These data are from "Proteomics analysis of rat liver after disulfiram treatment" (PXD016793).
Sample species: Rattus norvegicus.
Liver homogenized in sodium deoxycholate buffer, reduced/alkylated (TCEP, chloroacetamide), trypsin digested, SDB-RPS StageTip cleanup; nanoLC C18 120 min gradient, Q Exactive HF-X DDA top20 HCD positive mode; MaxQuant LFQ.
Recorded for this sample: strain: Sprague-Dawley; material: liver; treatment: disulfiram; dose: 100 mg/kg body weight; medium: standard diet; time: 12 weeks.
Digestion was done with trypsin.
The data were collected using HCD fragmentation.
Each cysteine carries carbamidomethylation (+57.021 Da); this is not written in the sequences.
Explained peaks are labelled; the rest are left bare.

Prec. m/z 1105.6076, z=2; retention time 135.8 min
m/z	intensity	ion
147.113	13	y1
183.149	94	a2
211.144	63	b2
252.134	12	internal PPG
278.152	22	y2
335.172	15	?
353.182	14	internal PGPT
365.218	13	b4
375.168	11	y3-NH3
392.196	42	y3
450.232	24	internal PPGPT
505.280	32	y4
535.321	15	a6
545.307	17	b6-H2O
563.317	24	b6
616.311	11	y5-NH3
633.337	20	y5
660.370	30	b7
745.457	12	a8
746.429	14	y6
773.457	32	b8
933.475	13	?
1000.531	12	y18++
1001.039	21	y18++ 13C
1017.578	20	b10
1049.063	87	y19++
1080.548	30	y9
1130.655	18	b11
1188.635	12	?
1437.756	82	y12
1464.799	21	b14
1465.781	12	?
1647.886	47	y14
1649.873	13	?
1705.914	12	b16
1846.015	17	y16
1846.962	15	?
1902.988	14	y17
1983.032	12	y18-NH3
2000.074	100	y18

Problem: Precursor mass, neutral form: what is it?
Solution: Evaluating 2 × (m/z − 1.00728) gives 2209.201 Da.

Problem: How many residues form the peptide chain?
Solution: 20 amino acid residues.

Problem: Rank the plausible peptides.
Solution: LPPGPTPLPFIGNYLQLNMK
Certainty: 99%

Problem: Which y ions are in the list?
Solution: y1, y2, y3, y4, y5, y6, y9, y12, y14, y16, y17, y18 and y19.